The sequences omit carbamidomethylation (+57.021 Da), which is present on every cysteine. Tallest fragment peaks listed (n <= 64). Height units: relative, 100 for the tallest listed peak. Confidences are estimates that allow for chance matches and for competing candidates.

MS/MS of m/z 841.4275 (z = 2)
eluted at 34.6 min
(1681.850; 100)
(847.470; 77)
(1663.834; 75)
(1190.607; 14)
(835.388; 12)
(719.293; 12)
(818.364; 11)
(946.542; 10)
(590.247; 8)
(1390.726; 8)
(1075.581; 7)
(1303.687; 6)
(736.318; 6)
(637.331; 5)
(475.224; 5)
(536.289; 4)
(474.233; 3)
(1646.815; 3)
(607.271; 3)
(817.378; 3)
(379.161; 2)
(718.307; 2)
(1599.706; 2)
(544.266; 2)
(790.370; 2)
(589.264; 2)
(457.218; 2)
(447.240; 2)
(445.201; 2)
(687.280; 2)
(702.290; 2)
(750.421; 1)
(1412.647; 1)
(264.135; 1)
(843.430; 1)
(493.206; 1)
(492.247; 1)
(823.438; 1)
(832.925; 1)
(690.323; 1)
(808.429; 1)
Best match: QYSIDEVPITFVDR (confident, 99%)
Chemical formula: C76H116N18O25; Calculated mass: 1680.8359 Da; Backbone bonds with an ion: 9 of 13; Residues the ladder does not order: Q1-Y2, F11-R14
Assignments:
| m/z | ion |
|---|---|
| 536.29 | y4 |
| 637.33 | y5 |
| 750.42 | y6 |
| 847.47 | y7 |
| 946.54 | y8 |
| 1075.58 | y9 |
| 1190.61 | y10 |
| 1303.69 | y11 |
| 1390.73 | y12 |
| 379.16 | b3 |
| 492.25 | b4 |
| 607.27 | b5 |
| 736.32 | b6 |
| 835.39 | b7 |
| 474.23 | b4-18 |
| 475.22 | b4-17 |
| 589.26 | b5-18 |
| 590.25 | b5-17 |
| 718.31 | b6-18 |
| 719.29 | b6-17 |
| 817.38 | b7-18 |
| 818.36 | b7-17 |
| 264.14 | a2 |
| 832.93 | p-17^2 |
| 1681.85 | p |

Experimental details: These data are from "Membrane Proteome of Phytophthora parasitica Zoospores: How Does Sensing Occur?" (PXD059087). The biological material was derived from Phytophthora nicotianae. Sample conditions: material: zoospore flagella membrane fraction; time: zoospore stage; medium: V8 liquid medium, then 2% water agar for 7 days, zoospores released in water; extract: membrane-enriched (Mem-PER), SDS-PAGE gel band in-gel tryptic digest. The proteins were cleaved with trypsin. The instrument used was timsTOF Pro.